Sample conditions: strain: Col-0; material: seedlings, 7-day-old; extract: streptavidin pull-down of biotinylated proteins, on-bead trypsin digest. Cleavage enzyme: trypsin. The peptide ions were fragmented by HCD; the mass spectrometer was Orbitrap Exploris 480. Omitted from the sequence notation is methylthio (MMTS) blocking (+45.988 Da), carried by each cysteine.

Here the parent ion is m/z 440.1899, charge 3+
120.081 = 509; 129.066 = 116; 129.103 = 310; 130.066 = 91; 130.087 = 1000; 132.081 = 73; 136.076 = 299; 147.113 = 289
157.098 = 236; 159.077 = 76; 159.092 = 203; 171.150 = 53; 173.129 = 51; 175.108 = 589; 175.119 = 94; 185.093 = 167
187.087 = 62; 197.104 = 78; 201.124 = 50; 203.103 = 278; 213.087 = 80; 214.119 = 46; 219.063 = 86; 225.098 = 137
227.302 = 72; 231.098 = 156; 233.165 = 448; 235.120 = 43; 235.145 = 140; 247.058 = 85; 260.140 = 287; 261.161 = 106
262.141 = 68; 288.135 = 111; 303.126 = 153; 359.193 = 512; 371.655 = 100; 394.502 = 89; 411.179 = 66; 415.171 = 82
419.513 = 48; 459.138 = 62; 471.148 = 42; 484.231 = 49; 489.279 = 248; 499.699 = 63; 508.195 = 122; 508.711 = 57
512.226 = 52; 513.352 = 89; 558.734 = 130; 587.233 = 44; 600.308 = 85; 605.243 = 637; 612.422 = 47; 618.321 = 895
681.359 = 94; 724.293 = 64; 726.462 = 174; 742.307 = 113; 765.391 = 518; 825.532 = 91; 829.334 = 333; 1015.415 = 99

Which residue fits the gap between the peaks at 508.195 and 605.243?
They sit 97.048 apart, and that matches proline (P) (residue mass 97.053).

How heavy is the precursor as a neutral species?
Result 1317.548 Da; calc: (m/z − 1.00728) × 3.

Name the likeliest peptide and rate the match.
TTTWSHPCPDK, probability 0.99

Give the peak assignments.
y1 = 147.11 | y2 = 262.14 | y3 = 359.19 | y4 = 508.20 | y5 = 605.24 | y5 2+ = 303.13 | y6 = 742.31 | y6 2+ = 371.66 | y7 = 829.33 | y7 2+ = 415.17 | y8 = 1015.42 | y9 2+ = 558.73 | b2 = 203.10 | y1-H2O = 129.10 | y1-NH3 = 130.09 | y5-H2O = 587.23 | y6-H2O = 724.29 | y8-NH3 2+ = 499.70 | b2-H2O = 185.09 | a2 = 175.11 | int(SH-CO) = 197.10 | int(PD) = 213.09 | int(PC-CO) = 219.06 | int(SH) = 225.10 | int(HP) = 235.12 | int(PC) = 247.06 | int(TW-CO) = 260.14 | int(TW) = 288.14 | int(WSH) = 411.18 | int(PCPD) = 459.14 | int(SHPC) = 471.15 | int(TWSH) = 512.23 | Imm-W = 159.09

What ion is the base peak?
You are looking at y1-NH3 at m/z 130.087, which corresponds to the last residue (K), charge 1+ after loss of ammonia.

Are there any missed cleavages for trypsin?
The peptide contains none.

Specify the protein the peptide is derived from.
Probable phosphoinositide phosphatase SAC9 (SAC9, Q7XZU0), residues 534 to 544; number of other genes with the same peptide: 4.